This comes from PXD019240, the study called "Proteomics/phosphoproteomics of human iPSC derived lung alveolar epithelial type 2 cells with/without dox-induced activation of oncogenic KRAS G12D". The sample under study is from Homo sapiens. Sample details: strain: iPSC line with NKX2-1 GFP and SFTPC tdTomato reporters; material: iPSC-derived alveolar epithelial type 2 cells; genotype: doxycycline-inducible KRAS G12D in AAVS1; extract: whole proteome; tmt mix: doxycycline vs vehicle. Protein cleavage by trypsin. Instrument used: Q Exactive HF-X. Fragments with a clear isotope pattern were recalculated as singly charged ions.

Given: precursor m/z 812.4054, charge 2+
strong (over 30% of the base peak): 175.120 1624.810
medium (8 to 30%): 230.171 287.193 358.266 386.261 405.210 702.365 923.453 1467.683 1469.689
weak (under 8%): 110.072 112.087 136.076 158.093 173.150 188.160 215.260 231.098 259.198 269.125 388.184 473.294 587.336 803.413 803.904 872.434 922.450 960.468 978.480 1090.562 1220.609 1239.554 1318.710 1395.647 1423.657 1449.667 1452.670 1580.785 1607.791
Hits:
1. [TMT6plex]-GVSNDTSSLETER 99%
Mods: a TMT 6/10/11-plex tag on the N-terminus | Theoretical neutral mass: 1622.7950 Da | Precursor error: +0.7 ppm | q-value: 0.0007 | Protein's organism: Homo sapiens
Peak assignments:
112.09,imm(R-NH3)
158.09,y1-NH3
175.12,y1
230.17,whole tag
259.20,a1
287.19,b1
358.27,a2
386.26,b2
388.18,y3-NH3
405.21,y3
473.29,b3
587.34,b4
702.37,b5
803.41,b6
872.43,b7-H2O
922.45,y8
1090.56,b9